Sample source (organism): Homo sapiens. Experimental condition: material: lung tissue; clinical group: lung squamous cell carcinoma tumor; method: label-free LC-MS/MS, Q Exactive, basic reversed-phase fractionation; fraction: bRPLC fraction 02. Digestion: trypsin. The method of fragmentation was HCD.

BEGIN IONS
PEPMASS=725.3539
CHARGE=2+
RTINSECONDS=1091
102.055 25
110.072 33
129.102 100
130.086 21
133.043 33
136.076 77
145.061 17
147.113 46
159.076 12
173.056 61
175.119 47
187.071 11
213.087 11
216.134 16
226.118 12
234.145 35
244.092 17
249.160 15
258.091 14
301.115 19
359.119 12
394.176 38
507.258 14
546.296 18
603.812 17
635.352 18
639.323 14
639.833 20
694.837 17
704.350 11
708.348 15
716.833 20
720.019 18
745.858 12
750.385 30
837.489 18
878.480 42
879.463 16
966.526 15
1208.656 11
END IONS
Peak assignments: 147.113 (y1); 234.145 (y2); 394.176 (y3); 507.258 (y4); 635.352 (y5); 750.385 (y6); 878.480 (y7); 546.296 (y9++); 603.812 (y10++); 639.323 (y11++); 173.056 (b1); 244.092 (b2); 359.119 (b3); 129.102 (y1-H2O); 130.086 (y1-NH3); 216.134 (y2-H2O); 145.061 (a1); 716.833 (precursor-NH3++); 159.076 (int(AD-CO)); 187.071 (int(AD)); 301.115 (int(ADN)); 102.055 (Imm-E); 133.043 (Imm-C(cam))
Sequences that fit:
#1 (carb)-EADNVKDKLC(cam)SK [99%]
Modified residues: carbamylation on the N-terminus and carbamidomethylation on C10
Formula: C58H100N18O23S
Calculated monoisotopic mass: 1448.6929 Da
Mass error: +0.2 ppm
Share of listed intensity explained: 64%
Species: Homo sapiens
Order not fixed by the main ion series: N4-V5